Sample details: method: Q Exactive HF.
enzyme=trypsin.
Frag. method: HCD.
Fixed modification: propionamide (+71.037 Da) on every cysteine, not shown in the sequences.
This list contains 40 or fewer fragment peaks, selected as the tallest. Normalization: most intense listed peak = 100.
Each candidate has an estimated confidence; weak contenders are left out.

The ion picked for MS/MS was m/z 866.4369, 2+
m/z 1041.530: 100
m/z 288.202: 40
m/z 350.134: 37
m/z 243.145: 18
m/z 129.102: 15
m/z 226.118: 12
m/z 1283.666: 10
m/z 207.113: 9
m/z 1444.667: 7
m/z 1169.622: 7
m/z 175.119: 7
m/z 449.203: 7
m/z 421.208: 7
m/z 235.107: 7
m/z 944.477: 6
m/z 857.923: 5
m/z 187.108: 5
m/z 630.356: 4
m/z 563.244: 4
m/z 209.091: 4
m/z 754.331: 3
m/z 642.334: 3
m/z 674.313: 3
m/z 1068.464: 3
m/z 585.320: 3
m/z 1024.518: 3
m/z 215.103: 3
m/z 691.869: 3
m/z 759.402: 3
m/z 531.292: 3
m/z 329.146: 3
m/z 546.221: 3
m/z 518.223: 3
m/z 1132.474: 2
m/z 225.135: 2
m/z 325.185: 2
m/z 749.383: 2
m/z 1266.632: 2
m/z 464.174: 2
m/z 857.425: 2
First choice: SFDVNKPGQEVQDLR - high
Formula: C74H118N22O26
Mass error: +0.3 ppm
Explained intensity: 86%
From protein: protein-synthesizing GTPase (PANT1444_LOCUS15271, A0A7S0EZC6)
Residues: 283-297
Precursor neutral mass: 1730.859 Da
Order not shown by the fragments: S1-F2, G8-Q9, Q12-D13
Fragment matches: 175.119 -> y1 | 288.202 -> y2 | 531.292 -> y4 | 630.356 -> y5 | 759.402 -> y6 | 944.477 -> y8 | 1041.530 -> y9 | 1169.622 -> y10 | 585.320 -> y10 2+ | 1283.666 -> y11 | 642.334 -> y11 2+ | 691.869 -> y12 2+ | 749.383 -> y13 2+ | 235.107 -> b2 | 350.134 -> b3 | 449.203 -> b4 | 563.244 -> b5 | 1444.667 -> b13 | 1266.632 -> y11-NH3 | 546.221 -> b5-NH3 | 674.313 -> b6-NH3 | 207.113 -> a2 | 421.208 -> a4 | 857.425 -> prec-H2O 2+ | 857.923 -> prec-NH3 2+ | 187.108 -> internal-DV-CO | 215.103 -> internal-DV | 243.145 -> internal-NK | 329.146 -> internal-DVN